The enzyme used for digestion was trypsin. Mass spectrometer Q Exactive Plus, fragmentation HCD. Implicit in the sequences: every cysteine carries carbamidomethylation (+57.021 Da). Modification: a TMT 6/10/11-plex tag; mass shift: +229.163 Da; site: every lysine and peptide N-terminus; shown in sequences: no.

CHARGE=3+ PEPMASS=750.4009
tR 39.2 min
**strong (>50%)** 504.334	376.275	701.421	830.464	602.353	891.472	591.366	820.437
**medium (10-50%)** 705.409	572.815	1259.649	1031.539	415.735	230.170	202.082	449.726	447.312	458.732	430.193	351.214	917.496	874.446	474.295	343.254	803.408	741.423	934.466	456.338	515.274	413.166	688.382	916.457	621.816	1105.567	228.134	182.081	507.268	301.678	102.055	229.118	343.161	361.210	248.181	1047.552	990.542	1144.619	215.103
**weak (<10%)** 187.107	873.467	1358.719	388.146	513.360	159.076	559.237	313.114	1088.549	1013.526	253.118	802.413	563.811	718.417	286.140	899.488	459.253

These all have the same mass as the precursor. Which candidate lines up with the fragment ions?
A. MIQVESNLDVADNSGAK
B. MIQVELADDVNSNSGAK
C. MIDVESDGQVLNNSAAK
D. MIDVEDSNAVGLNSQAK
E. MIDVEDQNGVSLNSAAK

Candidate A.

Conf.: 0.99
Peaks accounted for:
y1	376.275
y2	447.312
y3	504.334
y4	591.366
y5	705.409
y6	820.437
y7	891.472
y8	990.542
y9	1105.567
b1	361.210
b2	474.295
b3	602.353
b4	701.421
b5	830.464
b6	917.496
b7	1031.539
b8	1144.619
b9	1259.649
b10	1358.719
y5-NH3	688.382
y6-NH3	803.408
y7-H2O	873.467
y7-NH3	874.446
y9-NH3	1088.549
b6-H2O	899.488
b7-H2O	1013.526
int(DV-CO)	187.107
int(SN)	202.082
int(DV)	215.103
int(QV)	228.134
int(VE)	229.118
int(DVA)	286.140
int(NLD)	343.161
int(ADNS)	388.146
int(VESN)	430.193
immonium E	102.055
intact tag	230.170